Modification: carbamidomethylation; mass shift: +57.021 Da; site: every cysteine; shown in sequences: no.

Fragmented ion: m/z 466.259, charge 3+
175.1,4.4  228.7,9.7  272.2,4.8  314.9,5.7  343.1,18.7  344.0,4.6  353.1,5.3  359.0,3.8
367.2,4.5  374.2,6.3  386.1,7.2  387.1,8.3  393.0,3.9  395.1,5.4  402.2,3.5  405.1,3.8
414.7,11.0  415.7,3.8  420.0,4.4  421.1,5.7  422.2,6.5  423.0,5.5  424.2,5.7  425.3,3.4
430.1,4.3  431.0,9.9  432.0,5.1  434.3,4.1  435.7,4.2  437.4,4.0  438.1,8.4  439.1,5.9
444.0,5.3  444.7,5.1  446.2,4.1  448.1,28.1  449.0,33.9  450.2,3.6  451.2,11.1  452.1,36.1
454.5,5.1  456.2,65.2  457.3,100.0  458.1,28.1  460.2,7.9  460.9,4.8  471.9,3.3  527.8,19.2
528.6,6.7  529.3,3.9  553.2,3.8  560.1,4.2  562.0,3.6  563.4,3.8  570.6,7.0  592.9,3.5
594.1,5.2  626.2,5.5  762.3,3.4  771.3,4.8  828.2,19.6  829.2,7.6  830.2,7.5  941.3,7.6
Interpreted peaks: 175.1 y1 | 228.7 y4(2+) | 272.2 y2 | 343.1 y3 | 353.1 b4 | 387.1 y7(2+) | 414.7 b9(2+) | 424.2 b5 | 438.1 y4-H2O | 456.2 y4 | 527.8 b11(2+) | 553.2 b6 | 626.2 y6 | 771.3 b8 | 828.2 b9 | 829.2 b9 isotope | 941.3 b10
Potential peptides:
- APLAAEAM[+15.9949]GIIAPR (99%)
Modifications: oxidation on M8 | Calculated monoisotopic mass: 1395.7544 Da | Protein: Acetyl-coenzyme A carboxylase carboxyl transferase subunit alpha (accA, P0ABD6) | Residues: 244-257 | Species: Escherichia coli | Residues whose order the peaks leave open: A1-A4

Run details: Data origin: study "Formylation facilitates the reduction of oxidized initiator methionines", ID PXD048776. The material is from Escherichia coli. Conditions of this sample: method: C18 nanoLC, Orbitrap Fusion Lumos, positive mode, DDA CID. Protease used: trypsin. Peptide fragmentation: CID. Fragment m/z values are accurate only to about 0.5.